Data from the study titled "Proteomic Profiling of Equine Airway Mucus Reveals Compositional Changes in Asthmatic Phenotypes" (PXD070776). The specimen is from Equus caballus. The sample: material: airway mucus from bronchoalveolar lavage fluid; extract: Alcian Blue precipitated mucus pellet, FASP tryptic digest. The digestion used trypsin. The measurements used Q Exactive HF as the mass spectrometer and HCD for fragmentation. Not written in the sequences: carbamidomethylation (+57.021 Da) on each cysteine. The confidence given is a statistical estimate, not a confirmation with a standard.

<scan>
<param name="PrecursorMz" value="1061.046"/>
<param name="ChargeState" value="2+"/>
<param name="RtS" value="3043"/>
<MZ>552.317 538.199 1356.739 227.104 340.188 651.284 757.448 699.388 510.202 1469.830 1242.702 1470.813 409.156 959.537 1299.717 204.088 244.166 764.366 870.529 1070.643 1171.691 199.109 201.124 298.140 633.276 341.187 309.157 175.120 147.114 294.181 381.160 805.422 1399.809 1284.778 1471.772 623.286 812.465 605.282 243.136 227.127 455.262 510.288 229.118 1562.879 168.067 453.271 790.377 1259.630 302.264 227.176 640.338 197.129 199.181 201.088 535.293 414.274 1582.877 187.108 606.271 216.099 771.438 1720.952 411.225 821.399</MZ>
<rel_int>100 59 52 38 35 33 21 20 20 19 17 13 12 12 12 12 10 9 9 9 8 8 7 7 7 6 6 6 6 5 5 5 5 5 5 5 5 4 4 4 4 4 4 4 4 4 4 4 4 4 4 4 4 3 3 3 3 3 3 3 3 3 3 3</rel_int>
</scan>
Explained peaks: y1 = 147.114 | y2 = 244.166 | y4 = 455.262 | y5 = 552.317 | y6 = 699.388 | y7 = 812.465 | y8 = 959.537 | y11 = 1242.702 | y12 = 1299.717 | y13 = 1356.739 | y3-NH3 = 341.187 | y5-NH3 = 535.293 | int APE = 298.140 | int PPN = 309.157 | int PEL = 340.188 | int APEL = 411.225
Interpretation: CPAPELPGGPSVFIFPPNPK
How sure: likely
Neutral mass: 2120.077 Da